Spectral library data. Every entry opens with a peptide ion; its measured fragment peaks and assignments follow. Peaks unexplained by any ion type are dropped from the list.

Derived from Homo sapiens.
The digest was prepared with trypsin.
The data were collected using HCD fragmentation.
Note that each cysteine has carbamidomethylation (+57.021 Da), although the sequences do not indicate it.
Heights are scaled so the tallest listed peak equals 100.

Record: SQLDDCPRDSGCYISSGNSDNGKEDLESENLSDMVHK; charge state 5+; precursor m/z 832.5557
102.055 7 imm E
110.071 6 imm H
133.043 3 imm C(cam)
136.075 28 imm Y
147.112 5 y1
188.102 5 a2
198.086 6 b2-H2O
199.071 12 b2-NH3
201.122 4 internal IS
216.097 100 b2
217.081 3 internal ES
266.160 4 y2-H2O
284.170 14 y2
329.181 13 b3
331.124 2 internal SEN
415.212 3 y7^2+
444.206 4 b4
472.234 2 y8^2+
514.280 8 y4
580.271 6 y10^2+
629.307 8 y5
696.266 6 b12^2+
716.336 43 y6
768.790 2 b13-H2O^2+
769.294 3 b13-NH3^2+
777.793 7 b13^2+
829.407 10 y7
834.341 4 b14^2+
869.053 4 y24^3+
943.465 14 y8
972.941 4 y17^2+
1030.442 4 y18^2+
1072.497 4 y9
1073.966 6 y19^2+
1122.499 3 y20-NH3^2+
1130.984 4 y20^2+
1142.489 3 y10-NH3
1150.996 4 y21-NH3^2+
1159.520 21 y10
1194.497 6 y22-NH3^2+
1203.032 10 y22^2+
1203.529 17 y22^2+ isotope
1237.526 4 y23-H2O^2+
1238.035 11 y23-NH3^2+
1246.548 27 y23^2+
1288.561 3 y11
1303.075 4 y24^2+
ID confidence: 0.99

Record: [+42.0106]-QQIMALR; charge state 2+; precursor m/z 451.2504
112.087 1 imm R-NH3
143.082 23 a1
158.092 3 y1-NH3
171.076 61 b1
175.119 21 y1
203.085 3 internal MA
214.155 7 internal QI-CO
242.150 4 internal QI
245.644 3 y4^2+
271.176 5 y2-NH3
282.108 10 b2-NH3
288.203 9 y2
299.135 20 b2
316.168 3 internal IMA
342.213 4 y3-NH3
359.240 28 y3
373.190 2 internal QIM
395.193 1 b3-NH3
412.218 4 b3
442.242 1 precursor-H2O^2+
444.227 2 internal QIMA
473.254 5 y4-NH3
490.280 69 y4
603.365 47 y5
714.399 15 y6-NH3
731.423 100 y6
ID confidence: 0.99

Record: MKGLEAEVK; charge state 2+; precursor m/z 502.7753
102.055 1 imm E
104.053 11 imm M
129.102 100 y1-H2O
130.086 5 y1-NH3
143.118 5 internal GL-CO
147.112 11 y1
171.112 2 internal GL
201.086 1 internal EA
215.121 4 y4-NH3^2+
243.114 2 b2-NH3
246.180 17 y2
260.141 8 b2
300.153 3 internal GLE
330.129 1 internal EAE
357.211 1 y3-H2O
371.191 3 internal GLEA
375.223 3 y3
428.243 1 y4-H2O
428.740 4 y8-NH3^2+
437.256 12 y8^2+
446.263 4 y4
575.300 6 y5
688.383 4 y6
727.394 3 y7-H2O
745.405 62 y7
759.364 4 b7
873.501 11 y8
ID confidence: 0.99